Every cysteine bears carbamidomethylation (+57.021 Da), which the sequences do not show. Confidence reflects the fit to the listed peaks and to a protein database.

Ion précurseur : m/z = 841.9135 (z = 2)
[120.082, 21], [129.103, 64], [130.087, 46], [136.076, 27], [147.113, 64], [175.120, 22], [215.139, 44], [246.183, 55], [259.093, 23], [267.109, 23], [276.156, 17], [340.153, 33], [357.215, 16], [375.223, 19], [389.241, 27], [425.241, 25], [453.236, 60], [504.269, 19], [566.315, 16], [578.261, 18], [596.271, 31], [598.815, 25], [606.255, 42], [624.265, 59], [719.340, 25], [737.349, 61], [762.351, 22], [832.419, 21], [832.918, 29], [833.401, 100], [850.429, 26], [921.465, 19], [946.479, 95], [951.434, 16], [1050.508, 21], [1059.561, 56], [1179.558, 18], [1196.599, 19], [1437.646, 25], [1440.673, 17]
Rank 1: EIDEHLLAEEEEVK (99%)
PTMs: none
Molecular formula: C72H115N17O29
Mass error: +4.6 ppm
Cleavages seen: 11 of 13
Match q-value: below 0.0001
Measured neutral mass: 1681.812 Da
Order not fixed by the main ion series: E1-I2, D3-E4
Assignments: {"y7": 833.401, "y8": 946.479, "y1-18": 129.103, "y1": 147.113, "b6": 737.349, "b5": 624.265, "y9": 1059.561, "y2": 246.183, "y1-17": 130.087, "a2": 215.139, "b5-18": 606.255, "b3-18": 340.153, "a5": 596.271, "p-18^2+": 832.918, "b7": 850.429, "y10^2+": 598.815, "b12": 1437.646, "b6-18": 719.340, "int. EH": 267.109, "int. EE": 259.093, "y6": 762.351, "b9": 1050.508, "b7-18": 832.419, "y4": 504.269, "y10": 1196.599, "b8": 921.465, "y3": 375.223, "b10": 1179.558, "y12": 1440.673, "y3-18": 357.215}

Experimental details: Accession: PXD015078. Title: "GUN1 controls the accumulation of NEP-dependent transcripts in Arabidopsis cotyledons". Sample source (organism): Arabidopsis thaliana. Proteins were subjected to digestion with trypsin. For these measurements the instrument was Q Exactive.